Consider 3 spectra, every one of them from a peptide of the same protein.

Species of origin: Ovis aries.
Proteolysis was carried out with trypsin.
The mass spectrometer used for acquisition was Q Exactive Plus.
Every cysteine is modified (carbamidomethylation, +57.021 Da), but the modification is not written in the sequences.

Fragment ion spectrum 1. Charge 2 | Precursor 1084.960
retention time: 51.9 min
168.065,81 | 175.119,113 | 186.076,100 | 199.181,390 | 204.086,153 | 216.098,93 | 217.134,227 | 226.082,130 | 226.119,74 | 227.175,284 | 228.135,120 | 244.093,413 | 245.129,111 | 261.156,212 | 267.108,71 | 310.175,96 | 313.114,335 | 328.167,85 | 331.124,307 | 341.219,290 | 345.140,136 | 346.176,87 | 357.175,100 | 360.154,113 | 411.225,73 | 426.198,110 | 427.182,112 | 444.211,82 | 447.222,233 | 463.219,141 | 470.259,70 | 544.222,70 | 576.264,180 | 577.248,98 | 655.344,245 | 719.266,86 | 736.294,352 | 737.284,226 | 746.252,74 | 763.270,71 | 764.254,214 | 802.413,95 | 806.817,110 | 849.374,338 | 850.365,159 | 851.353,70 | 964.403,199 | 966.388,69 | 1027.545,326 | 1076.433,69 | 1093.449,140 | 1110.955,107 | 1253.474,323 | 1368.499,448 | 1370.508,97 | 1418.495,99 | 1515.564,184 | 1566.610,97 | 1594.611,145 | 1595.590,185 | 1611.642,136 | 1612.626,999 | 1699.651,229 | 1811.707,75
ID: LLNESPFN(deam)CEDLCEGENK (0.99)
Fragment annotation:
| m/z | ion |
|---|---|
| 199.18 | a2 |
| 216.10 | internal NE-CO |
| 217.13 | internal PF-CO |
| 226.08 | internal NE-H2O |
| 227.18 | b2 |
| 228.14 | internal LN |
| 244.09 | internal NE |
| 245.13 | internal PF |
| 261.16 | y2 |
| 313.11 | internal NES-H2O |
| 331.12 | internal NES |
| 341.22 | b3 |
| 357.18 | internal LNE |
| 360.15 | internal PFN(deam) |
| 444.21 | internal LNES |
| 447.22 | y4 |
| 470.26 | b4 |
| 576.26 | y5 |
| 719.27 | y6-NH3 |
| 736.29 | y6 |
| 764.25 | internal PFN(deam)CED |
| 806.82 | y13 2+ |
| 849.37 | y7 |
| 964.40 | y8 |
| 1076.43 | precursor-NH3 2+ |
| 1093.45 | y9 |
| 1253.47 | y10 |
| 1368.50 | y11 |
| 1515.56 | y12 |
| 1594.61 | y13-H2O |
| 1595.59 | y13-NH3 |
| 1612.63 | y13 |
| 1699.65 | y14 |

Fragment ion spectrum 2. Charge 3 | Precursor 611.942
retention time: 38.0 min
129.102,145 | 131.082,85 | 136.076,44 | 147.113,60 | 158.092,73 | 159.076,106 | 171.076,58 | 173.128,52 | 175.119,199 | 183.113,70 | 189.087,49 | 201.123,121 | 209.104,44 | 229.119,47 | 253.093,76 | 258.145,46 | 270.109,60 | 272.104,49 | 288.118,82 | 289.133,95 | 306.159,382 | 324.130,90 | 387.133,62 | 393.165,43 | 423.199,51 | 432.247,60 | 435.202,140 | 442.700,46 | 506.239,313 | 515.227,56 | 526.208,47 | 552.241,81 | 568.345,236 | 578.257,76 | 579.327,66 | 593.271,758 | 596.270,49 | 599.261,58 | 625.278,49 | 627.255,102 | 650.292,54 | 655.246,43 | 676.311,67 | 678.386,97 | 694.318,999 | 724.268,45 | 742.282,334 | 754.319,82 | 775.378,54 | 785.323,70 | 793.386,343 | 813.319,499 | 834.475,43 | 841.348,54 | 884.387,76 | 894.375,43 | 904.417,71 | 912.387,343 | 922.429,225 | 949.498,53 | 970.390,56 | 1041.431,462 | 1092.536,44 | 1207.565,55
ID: ASEMAHDAVEVTSAEMR (0.99)
Fragment annotation:
| m/z | ion |
|---|---|
| 131.08 | a2 |
| 158.09 | y1-NH3 |
| 159.08 | b2 |
| 171.08 | internal TS-H2O |
| 173.13 | internal VT-CO |
| 175.12 | y1 |
| 183.11 | internal VT-H2O |
| 189.09 | internal TS |
| 201.12 | internal VT |
| 209.10 | internal AH |
| 229.12 | internal VE |
| 253.09 | internal HD |
| 270.11 | b3-H2O |
| 288.12 | b3 |
| 289.13 | y2-NH3 |
| 306.16 | y2 |
| 324.13 | internal AHD |
| 423.20 | internal HDAV |
| 435.20 | y3 |
| 506.24 | y4 |
| 593.27 | y5 |
| 599.26 | a6 |
| 627.26 | b6 |
| 676.31 | y6-H2O |
| 694.32 | y6 |
| 724.27 | b7-H2O |
| 742.28 | b7 |
| 775.38 | y7-H2O |
| 785.32 | a8 |
| 793.39 | y7 |
| 813.32 | b8 |
| 884.39 | a9 |
| 894.38 | b9-H2O |
| 904.42 | y8-H2O |
| 912.39 | b9 |
| 922.43 | y8 |
| 1041.43 | b10 |
| 1092.54 | y10 |
| 1207.57 | y11 |

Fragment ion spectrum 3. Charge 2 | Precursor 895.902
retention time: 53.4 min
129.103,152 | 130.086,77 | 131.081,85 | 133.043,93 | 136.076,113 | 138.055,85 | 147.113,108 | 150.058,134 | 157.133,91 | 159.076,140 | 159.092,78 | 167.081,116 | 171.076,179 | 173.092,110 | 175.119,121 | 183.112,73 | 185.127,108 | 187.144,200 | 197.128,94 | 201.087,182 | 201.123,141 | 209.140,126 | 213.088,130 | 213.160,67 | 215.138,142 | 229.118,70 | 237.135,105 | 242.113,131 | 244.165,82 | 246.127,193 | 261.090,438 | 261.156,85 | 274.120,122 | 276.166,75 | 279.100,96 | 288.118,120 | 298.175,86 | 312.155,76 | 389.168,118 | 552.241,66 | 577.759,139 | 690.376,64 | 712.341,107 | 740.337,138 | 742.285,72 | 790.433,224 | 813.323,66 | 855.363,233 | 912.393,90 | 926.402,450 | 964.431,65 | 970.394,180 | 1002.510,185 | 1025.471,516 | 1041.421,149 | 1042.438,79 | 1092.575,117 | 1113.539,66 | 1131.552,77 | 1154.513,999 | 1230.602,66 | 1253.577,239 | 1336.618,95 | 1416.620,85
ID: IASEMAHDAVEVTSAEM (0.99)
Fragment annotation:
| m/z | ion |
|---|---|
| 131.08 | internal AS-CO |
| 150.06 | y1 |
| 157.13 | a2 |
| 159.08 | internal AS |
| 173.09 | internal AE-CO |
| 183.11 | internal VT-H2O |
| 185.13 | b2 |
| 201.09 | internal AE |
| 201.12 | internal VT |
| 229.12 | internal VE |
| 244.17 | a3 |
| 261.09 | y2-H2O |
| 279.10 | y2 |
| 288.12 | internal ASE |
| 389.17 | internal TSAE |
| 577.76 | b11 2+ |
| 712.34 | a7 |
| 740.34 | b7 |
| 855.36 | b8 |
| 926.40 | b9 |
| 1025.47 | b10 |
| 1154.51 | b11 |
| 1253.58 | b12 |
| 1336.62 | b13-H2O |

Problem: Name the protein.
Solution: Uncharacterized protein (JEQ12_019975, A0A6P3TAY9).

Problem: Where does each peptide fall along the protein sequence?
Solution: IASEMAHDAVEVTSAEM (273-289), ASEMAHDAVEVTSAEMR (274-290), LLNESPFNCEDLCEGENK (640-657).

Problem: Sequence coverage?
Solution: They cover 4% of the protein, 36 of its 860 residues.